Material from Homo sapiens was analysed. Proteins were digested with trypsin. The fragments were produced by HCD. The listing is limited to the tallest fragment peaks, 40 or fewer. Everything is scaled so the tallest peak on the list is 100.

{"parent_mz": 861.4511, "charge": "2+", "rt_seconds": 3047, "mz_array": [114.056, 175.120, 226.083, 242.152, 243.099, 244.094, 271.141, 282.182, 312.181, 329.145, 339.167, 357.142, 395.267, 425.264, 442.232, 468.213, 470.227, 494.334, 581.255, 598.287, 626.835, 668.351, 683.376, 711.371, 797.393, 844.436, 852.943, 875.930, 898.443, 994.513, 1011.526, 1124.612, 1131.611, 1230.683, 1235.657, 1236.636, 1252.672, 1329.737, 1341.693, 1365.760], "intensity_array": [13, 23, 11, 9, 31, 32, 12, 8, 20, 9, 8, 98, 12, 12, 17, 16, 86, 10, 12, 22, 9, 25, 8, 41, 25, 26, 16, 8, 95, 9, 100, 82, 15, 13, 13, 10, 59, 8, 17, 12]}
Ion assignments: 1011.53 [y8]; 357.14 [b3]; 898.44 [y7]; 470.23 [b4]; 1124.61 [y9]; 1252.67 [y10]; 711.37 [b6]; 244.09 [int EN]; 243.10 [b2]; 797.39 [y6]; 668.35 [y5]; 175.12 [y1]; 598.29 [b5]; 312.18 [y2]; 442.23 [a4]; 852.94 [parent-NH3++]; 114.06 [b1]; 425.26 [y3]; 1365.76 [y11]; 581.26 [b5-NH3]; 226.08 [int EN-H2O]; 242.15 [int LQ]; 329.15 [a3]; 626.84 [y10++]; 683.38 [y11++]
Likeliest peptide: [Acetyl]-AENLQLLTENELHR - 0.99
Modified residues: acetylation on the N-terminus | Calculated mass: 1720.8744 Da | Mass error: +7.7 ppm | Matched intensity: 82%